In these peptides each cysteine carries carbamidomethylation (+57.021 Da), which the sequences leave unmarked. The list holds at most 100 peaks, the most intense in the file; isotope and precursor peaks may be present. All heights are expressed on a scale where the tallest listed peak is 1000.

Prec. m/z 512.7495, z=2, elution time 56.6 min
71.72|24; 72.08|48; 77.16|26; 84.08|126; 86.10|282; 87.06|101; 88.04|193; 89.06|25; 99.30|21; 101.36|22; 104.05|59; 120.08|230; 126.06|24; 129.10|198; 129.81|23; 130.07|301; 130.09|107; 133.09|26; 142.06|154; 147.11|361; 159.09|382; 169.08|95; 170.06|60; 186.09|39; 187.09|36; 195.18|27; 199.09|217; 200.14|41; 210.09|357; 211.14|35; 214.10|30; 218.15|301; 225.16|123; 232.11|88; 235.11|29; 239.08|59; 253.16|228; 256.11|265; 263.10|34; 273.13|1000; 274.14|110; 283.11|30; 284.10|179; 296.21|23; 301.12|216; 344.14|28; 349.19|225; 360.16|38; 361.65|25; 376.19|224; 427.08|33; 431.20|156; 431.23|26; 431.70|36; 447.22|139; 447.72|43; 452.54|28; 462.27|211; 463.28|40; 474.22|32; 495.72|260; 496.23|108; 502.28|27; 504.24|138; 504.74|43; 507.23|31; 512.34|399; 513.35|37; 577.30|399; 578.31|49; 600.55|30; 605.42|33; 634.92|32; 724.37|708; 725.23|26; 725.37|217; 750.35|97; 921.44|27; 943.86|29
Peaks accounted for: 147.11 y1 | 218.15 y2 | 349.19 y3 | 462.27 y4 | 577.30 y5 | 724.37 y6 | 129.10 y1-H2O | 130.09 y1-NH3 | 200.14 y2-H2O | 447.22 y7-NH3 2+ | 284.10 b2-NH3 | 87.06 a1 | 273.13 a2 | 504.24 p-NH3 2+ | 235.11 internal FD-CO | 263.10 internal FD | 360.16 internal DLM | 376.19 internal FDL | 431.20 internal DLMA | 507.23 internal FDLM | 84.08 immonium K-NH3 | 86.10 immonium L/I | 88.04 immonium D | 104.05 immonium M | 120.08 immonium F | 159.09 immonium W | 274.14 a2 isotope | 447.72 y7-NH3 2+ isotope | 463.28 y4 isotope | 504.74 p-NH3 2+ isotope | 578.31 y5 isotope | 725.37 y6 isotope
ID: NWFDLMAK
Est. probability: 0.99
Chemical formula: C48H69N11O12S; Precursor error: -0.3 ppm; Explained intensity: 62%; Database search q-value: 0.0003; Species: Synechocystis sp.; Neutral mass: 1023.484 Da; Residues whose order the peaks leave open: N1-W2

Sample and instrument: The sample was sourced from Synechocystis sp. PCC 6803 substr. GT-I. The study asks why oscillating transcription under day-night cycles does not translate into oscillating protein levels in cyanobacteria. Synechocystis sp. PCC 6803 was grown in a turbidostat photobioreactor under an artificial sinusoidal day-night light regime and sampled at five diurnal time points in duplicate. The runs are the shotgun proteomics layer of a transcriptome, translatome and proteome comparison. Bead-beating lysis in 8 M urea/TEAB, DTT/CAA reduction-alkylation, Lys-C then trypsin digestion, C18 Sep-Pak cleanup; nanoLC on 50 cm C18 column, 90 min gradient, Q Exactive HF data-dependent Top 8 acquisition. Experimental condition: strain: PCC 6803 substrain GT-I; material: cells; medium: BG-11; setting: turbidostat photobioreactor, artificial day-night light regime, 7% CO2. Proteolysis was carried out with trypsin. Note that the data were acquired on Q Exactive HF with HCD fragmentation.